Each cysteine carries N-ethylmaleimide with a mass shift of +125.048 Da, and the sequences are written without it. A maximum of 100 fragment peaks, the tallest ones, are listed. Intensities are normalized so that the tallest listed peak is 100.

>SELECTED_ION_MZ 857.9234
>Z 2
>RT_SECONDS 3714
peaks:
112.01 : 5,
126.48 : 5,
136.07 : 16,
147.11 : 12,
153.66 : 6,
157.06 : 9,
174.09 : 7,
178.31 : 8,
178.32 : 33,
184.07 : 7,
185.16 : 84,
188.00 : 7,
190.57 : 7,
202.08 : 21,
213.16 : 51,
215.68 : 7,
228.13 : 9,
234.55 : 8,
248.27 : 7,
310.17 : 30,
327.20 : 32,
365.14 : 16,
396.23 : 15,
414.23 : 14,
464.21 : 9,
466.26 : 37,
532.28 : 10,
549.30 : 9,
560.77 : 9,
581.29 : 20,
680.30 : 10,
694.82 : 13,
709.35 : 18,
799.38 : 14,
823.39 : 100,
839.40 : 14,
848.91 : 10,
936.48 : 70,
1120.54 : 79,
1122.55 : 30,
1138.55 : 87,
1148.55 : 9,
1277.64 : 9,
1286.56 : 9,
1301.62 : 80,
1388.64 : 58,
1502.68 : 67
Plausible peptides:
  VLNSYW[+15.9949]INQDGVYK (75%)
Fragment ions: 147.11 [y1 +K]; 310.17 [y2 +Y]; 466.26 [y4 +GV]; 581.29 [y5 +D]; 709.35 [y6 +Q]; 823.39 [y7 +N]; 936.48 [y8 +I]; 1138.55 [y9 +W[+15.9949]]; 1301.62 [y10 +Y]; 1388.64 [y11 +S]; 694.82 [y11(2+)]; 1502.68 [y12 +N]; 213.16 [b2 +VL]; 327.20 [b3 +N]; 414.23 [b4 +S]; 1120.54 [y9-H2O]; 560.77 [y9-H2O(2+)]; 799.38 [y13-H2O(2+)]; 396.23 [b4-H2O]; 185.16 [a2]; 848.91 [prec-H2O(2+)]; 174.09 [internal NS-CO]; 202.08 [internal NS]; 228.13 [internal LN]; 365.14 [internal NSY]; 136.07 [Imm-Y]

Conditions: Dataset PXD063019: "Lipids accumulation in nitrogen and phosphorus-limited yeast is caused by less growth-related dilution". Species listed for the study: Yarrowia lipolytica and Rhodotorula toruloides. Experimental condition: strain: IFO0880; material: cells; method: label-free data-dependent acquisition, Orbitrap Fusion Lumos. The digesting enzyme was trypsin. MS/MS fragmentation: HCD.